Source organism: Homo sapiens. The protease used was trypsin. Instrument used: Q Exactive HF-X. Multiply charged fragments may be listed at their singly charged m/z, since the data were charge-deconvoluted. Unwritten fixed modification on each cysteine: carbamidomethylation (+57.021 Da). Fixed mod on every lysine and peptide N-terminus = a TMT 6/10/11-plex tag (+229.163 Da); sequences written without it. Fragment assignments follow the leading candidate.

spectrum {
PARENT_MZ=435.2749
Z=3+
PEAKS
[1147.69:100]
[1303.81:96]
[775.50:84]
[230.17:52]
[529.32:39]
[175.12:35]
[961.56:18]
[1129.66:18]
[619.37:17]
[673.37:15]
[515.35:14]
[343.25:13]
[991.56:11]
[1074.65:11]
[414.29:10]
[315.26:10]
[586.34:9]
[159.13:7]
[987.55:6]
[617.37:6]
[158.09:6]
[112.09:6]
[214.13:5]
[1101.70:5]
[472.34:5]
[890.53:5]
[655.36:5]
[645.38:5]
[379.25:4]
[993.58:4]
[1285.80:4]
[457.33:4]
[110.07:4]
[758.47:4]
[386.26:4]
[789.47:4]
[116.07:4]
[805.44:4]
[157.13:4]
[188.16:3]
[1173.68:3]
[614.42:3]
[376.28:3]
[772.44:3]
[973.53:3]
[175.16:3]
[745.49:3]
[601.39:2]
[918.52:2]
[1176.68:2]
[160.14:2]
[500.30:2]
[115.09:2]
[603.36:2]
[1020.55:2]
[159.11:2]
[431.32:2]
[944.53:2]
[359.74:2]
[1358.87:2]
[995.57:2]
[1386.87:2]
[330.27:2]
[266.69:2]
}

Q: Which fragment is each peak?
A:
mz,ion
175.12,y1 +R
266.69,y2 2+ +K
359.74,y4 2+ +SV
775.50,y5 +G
890.53,y6 +D
961.56,y7 +A
343.25,b1 +I
414.29,b2 +A
529.32,b3 +D
586.34,b4 +G
673.37,b5 +S
772.44,b6 +V
158.09,y1-NH3
515.35,y2-NH3
614.42,y3-NH3
758.47,y5-NH3
379.25,y5-H2O 2+
944.53,y7-NH3
655.36,b5-H2O
315.26,a1
645.38,a5
1303.81,parent
601.39,internal GSVK
112.09,imm(R-NH3)
230.17,whole tag

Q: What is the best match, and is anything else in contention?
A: IADGSVKR - confident, 99%

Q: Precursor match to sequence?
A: Calc. m/z 435.2748, error +0.3 ppm.

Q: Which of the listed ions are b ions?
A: b1, b2, b3, b4, b5 and b6.

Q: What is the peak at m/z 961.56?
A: m/z 961.56 is assigned as y7, that is, the last 7 residues (ADGSVKR), charge 1+.